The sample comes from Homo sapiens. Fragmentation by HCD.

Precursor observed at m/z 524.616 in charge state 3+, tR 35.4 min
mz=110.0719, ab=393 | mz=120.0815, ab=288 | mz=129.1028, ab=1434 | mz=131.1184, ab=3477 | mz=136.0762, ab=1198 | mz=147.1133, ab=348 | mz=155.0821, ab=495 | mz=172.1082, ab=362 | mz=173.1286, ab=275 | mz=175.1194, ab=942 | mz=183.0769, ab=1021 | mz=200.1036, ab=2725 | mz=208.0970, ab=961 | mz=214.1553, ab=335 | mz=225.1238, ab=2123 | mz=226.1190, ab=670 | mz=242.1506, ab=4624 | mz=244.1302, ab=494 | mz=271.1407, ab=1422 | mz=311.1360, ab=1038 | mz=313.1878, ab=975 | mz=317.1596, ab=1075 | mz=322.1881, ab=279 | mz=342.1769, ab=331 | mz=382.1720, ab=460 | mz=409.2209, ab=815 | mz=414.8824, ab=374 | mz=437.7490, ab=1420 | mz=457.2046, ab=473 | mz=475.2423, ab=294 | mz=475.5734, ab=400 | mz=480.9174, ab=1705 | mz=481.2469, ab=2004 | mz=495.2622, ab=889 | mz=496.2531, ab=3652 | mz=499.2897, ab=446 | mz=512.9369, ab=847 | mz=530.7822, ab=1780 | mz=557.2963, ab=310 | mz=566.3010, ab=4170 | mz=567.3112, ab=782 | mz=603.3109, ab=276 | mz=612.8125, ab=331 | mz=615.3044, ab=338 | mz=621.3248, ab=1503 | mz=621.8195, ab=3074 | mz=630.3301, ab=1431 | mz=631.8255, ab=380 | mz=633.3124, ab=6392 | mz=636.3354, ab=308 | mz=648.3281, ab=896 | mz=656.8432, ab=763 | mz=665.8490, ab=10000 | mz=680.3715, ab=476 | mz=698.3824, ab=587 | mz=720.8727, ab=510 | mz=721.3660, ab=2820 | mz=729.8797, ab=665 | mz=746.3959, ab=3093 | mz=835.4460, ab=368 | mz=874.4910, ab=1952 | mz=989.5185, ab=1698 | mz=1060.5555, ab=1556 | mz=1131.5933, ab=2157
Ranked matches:
1) LQAQAADKIHSSFR [0.99]
PTMs: none | Formula: C68H110N22O21 | Theoretical neutral mass: 1570.8216 Da | Share of listed intensity explained: 75% | Bonds covered: 13 of 13 | Protein: Plasminogen activator inhibitor 2 (SERPINB2, P05120)
Annotation:
665.8490,y12(2+)
633.3124,y5
242.1506,b2
566.3010,y10(2+)
496.2531,y4
746.3959,y6
621.8195,y11-NH3(2+)
721.3660,y13-NH3(2+)
200.1036,int QA
1131.5933,y10
225.1238,b2-NH3
874.4910,y7
530.7822,y9(2+)
989.5185,y8
1060.5555,y9
621.3248,y11-H2O(2+)
630.3301,y11(2+)
271.1407,int AQA
437.7490,y7(2+)
317.1596,y5(2+)
313.1878,b3
175.1194,y1
495.2622,y8(2+)
409.2209,y3
656.8432,y12-H2O(2+)
729.8797,y13(2+)
720.8727,y13-H2O(2+)
244.1302,int DK
110.0719,H immonium
172.1082,int QA-CO
615.3044,y5-H2O
214.1553,a2
342.1769,int AQAA
557.2963,y10-H2O(2+)
120.0815,F immonium
322.1881,y2